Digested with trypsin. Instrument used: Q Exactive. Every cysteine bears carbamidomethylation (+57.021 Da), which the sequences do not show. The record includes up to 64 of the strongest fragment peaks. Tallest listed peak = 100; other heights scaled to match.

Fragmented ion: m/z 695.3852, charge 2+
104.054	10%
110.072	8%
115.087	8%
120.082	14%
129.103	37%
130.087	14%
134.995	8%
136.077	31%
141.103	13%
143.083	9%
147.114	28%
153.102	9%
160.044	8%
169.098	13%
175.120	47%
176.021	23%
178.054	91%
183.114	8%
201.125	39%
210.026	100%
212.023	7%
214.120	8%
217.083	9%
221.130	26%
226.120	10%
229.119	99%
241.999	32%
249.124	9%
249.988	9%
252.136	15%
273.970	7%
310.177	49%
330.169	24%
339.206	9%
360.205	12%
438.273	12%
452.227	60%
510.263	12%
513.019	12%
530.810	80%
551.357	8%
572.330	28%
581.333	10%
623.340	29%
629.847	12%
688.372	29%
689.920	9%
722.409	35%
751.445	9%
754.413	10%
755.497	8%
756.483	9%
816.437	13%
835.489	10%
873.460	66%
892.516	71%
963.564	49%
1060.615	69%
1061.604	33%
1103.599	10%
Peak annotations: 147.114 y1 | 310.177 y2 | 510.263 y4 | 623.340 y5 | 722.409 y6 | 835.489 y7 | 892.516 y8 | 963.564 y9 | 1060.615 y10 | 530.810 y10++ | 581.333 y11++ | 229.119 b2 | 330.169 b3 | 129.103 y1-H2O | 130.087 y1-NH3 | 572.330 y11-H2O++ | 629.847 y12-H2O++ | 201.125 a2 | 141.103 int(PA-CO) | 169.098 int(PA) | 217.083 int(DT) | 226.120 int(PAG) | 339.206 int(PAGL) | 438.273 int(PAGLV) | 551.357 int(PAGLVI) | 136.077 Imm-Y
Proposed sequence: LDTPAGLVIAEYK (confident)
Modified residues: none | Calculated mass: 1388.7551 Da | Error: +0.5 ppm | Matched intensity: 52% | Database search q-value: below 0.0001 | Residues the ladder does not order: L1-D2, A10-E11